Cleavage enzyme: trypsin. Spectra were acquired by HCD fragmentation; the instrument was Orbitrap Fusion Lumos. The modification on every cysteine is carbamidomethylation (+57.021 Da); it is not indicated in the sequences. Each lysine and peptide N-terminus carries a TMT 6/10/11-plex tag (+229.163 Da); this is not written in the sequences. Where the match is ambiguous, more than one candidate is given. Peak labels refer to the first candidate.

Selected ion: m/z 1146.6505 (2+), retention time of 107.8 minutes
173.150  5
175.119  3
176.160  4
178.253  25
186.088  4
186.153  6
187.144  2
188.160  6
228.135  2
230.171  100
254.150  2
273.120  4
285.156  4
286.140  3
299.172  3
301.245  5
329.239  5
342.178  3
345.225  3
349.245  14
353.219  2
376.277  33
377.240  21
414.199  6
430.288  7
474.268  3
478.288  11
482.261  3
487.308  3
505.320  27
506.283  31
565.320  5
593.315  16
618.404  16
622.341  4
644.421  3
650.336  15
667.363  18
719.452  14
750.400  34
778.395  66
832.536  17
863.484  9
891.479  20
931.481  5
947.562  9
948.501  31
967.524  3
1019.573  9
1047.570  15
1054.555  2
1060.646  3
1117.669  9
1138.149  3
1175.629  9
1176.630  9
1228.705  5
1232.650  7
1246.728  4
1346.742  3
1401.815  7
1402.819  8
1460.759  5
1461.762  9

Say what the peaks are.
376.277 (y1) | 505.320 (y2) | 618.404 (y3) | 719.452 (y4) | 832.536 (y5) | 947.562 (y6) | 1060.646 (y7) | 1117.669 (y8) | 1401.815 (y11) | 377.240 (b1) | 506.283 (b2) | 593.315 (b3) | 650.336 (b4) | 778.395 (b5) | 891.479 (b6) | 948.501 (b7) | 1047.570 (b8) | 1175.629 (b9) | 1232.650 (b10) | 1460.759 (b12) | 487.308 (y2-H2O) | 1228.705 (y9-NH3) | 931.481 (b7-NH3) | 349.245 (a1) | 478.288 (a2) | 565.320 (a3) | 622.341 (a4) | 750.400 (a5) | 863.484 (a6) | 1019.573 (a8) | 186.088 (internal GQ) | 228.135 (internal VQ) | 273.120 (internal SGQ) | 285.156 (internal GVQ) | 286.140 (internal GID) | 299.172 (internal GQI) | 342.178 (internal GVQG) | 414.199 (internal QGID) | 230.171 (whole tag) | 1176.630 (b9 13C) | 1402.819 (y11 13C)

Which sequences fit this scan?
  FESGQIGVQGIDLTIEK [0.99]

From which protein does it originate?
ABC transporter related (Dhaf_3888, B8FSB6), residues 328 to 344.